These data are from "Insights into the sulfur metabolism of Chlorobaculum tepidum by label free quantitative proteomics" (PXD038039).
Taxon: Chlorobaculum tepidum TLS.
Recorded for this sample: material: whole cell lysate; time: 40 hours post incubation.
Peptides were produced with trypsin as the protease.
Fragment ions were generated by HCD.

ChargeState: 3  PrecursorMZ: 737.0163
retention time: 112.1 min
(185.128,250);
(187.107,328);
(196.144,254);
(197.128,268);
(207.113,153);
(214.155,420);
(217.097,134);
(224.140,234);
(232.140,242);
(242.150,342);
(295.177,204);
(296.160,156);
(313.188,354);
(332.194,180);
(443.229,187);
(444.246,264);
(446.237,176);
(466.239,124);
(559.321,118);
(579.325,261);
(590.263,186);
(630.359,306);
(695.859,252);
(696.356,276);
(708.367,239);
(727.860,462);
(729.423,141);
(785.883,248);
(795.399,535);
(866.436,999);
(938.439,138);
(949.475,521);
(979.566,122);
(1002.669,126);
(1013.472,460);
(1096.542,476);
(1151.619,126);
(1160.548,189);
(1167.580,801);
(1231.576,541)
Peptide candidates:
- SVFSSMGM(+15.99)QSGDHLVAINGQK: good, 95%
- SVFSSM(+15.99)GMQSGDHLVAINGQK: speculative, 5%
Localization is not certain.
Bonds covered: 10 of 20 | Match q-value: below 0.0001 | Species: Chlorobaculum tepidum | Residues whose order the peaks leave open: S1-V2, S4-M6, G7-S10, G11-D12, H13-L14, G19-K21
Interpreted peaks (first sequence): 187.107 is b2, 332.194 is y3, 446.237 is y4, 559.321 is y5, 630.359 is y6, 729.423 is y7, 785.883 is y15++, 938.439 is y18++, 979.566 is y9, 1151.619 is y11
Apparently also in the isolation window: QLAFM(+15.99)ASELYQR, 2+, precursor 736.86. Ions: 242.150 is b2, 313.188 is b3, 466.239 is y3, 579.325 is y4, 708.367 is y5, 795.399 is y6, 866.436 is y7, 1013.472 is y8, 1160.548 is y9, 1231.576 is y10